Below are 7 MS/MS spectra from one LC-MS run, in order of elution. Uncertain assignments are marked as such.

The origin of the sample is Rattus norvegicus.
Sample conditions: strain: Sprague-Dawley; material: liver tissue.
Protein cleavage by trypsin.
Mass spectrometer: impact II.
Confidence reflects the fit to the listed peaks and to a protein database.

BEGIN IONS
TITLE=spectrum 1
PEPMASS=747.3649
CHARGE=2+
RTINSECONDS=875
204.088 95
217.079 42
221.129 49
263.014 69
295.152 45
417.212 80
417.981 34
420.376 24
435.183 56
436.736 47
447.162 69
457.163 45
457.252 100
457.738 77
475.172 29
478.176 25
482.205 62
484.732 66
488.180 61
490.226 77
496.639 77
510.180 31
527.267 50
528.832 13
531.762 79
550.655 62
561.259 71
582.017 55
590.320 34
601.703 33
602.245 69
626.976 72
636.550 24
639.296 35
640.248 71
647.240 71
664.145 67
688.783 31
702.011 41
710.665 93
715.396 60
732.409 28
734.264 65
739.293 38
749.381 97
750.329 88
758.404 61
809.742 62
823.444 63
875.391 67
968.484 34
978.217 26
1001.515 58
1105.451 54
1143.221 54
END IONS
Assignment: ESTFSSPAEAALQR (speculative, 35%)
Explained peaks: 217.079 [b2]; 758.404 [y7]

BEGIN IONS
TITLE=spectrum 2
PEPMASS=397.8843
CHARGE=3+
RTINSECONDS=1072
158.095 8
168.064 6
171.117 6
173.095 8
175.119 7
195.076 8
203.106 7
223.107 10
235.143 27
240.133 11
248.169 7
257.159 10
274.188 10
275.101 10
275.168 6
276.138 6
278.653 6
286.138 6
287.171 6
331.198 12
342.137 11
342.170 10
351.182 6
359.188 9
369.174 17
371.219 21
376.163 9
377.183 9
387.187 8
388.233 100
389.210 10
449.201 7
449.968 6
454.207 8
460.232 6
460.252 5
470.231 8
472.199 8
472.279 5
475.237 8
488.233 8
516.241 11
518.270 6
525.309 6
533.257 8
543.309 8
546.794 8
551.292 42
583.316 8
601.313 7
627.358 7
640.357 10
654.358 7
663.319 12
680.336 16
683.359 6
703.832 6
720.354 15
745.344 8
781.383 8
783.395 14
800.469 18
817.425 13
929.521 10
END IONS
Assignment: unknown

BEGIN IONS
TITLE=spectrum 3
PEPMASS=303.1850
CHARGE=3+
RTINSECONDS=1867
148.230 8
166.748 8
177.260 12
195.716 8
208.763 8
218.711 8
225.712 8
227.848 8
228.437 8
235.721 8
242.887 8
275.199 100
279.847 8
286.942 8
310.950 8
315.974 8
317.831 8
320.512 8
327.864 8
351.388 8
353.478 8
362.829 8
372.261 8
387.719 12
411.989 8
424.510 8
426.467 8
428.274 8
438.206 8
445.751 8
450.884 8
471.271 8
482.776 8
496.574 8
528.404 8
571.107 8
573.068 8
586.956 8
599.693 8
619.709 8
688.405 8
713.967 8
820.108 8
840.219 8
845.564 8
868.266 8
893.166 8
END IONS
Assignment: no peptide assigned

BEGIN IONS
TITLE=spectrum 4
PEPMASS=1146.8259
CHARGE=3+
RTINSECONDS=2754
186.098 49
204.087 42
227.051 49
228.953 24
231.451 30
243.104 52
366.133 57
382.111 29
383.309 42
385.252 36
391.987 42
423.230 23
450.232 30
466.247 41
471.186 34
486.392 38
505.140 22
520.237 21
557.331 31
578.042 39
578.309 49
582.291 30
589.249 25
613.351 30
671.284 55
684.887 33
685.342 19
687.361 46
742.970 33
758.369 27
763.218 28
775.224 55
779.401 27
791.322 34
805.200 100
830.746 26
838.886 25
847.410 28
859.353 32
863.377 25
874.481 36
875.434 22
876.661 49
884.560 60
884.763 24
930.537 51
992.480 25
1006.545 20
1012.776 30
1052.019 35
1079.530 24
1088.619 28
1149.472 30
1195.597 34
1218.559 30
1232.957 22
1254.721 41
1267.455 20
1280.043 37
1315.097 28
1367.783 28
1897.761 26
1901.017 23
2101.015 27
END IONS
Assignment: unidentified

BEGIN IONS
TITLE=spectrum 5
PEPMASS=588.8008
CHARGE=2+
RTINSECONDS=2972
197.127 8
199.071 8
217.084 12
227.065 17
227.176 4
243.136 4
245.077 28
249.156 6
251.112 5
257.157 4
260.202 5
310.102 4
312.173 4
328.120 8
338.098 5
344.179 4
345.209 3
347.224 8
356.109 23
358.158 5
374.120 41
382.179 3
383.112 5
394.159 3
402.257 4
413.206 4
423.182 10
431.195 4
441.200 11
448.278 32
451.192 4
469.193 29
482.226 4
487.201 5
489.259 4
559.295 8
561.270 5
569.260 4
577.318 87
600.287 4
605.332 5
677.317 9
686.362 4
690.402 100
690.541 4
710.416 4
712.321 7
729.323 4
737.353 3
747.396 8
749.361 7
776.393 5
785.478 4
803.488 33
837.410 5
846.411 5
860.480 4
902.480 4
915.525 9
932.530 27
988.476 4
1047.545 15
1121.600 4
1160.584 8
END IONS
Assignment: unidentified

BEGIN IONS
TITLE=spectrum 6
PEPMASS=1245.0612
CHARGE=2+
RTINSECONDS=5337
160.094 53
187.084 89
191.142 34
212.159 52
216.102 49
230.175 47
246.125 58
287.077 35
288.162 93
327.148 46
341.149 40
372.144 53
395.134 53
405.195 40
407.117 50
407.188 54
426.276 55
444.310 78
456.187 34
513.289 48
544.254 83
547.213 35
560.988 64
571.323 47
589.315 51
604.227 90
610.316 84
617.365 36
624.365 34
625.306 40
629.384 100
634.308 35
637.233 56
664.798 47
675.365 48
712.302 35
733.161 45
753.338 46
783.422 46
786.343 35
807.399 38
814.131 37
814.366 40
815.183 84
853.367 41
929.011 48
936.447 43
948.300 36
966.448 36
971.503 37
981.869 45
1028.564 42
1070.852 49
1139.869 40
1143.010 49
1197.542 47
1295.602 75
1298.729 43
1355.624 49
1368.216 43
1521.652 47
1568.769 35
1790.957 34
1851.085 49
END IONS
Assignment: unassigned

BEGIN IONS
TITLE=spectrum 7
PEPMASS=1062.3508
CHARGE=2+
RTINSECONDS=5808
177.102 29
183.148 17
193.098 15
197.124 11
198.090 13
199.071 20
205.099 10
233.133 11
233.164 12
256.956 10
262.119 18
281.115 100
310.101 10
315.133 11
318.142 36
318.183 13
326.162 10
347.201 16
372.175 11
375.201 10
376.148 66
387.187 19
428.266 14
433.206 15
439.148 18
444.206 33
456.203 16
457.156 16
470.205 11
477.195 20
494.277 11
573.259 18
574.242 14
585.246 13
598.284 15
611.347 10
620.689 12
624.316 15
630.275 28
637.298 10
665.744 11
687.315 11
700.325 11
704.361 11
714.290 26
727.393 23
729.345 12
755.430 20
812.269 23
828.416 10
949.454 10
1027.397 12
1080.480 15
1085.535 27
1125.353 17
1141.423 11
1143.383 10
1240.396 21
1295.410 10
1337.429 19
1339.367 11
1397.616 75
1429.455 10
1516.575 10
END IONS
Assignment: no confident match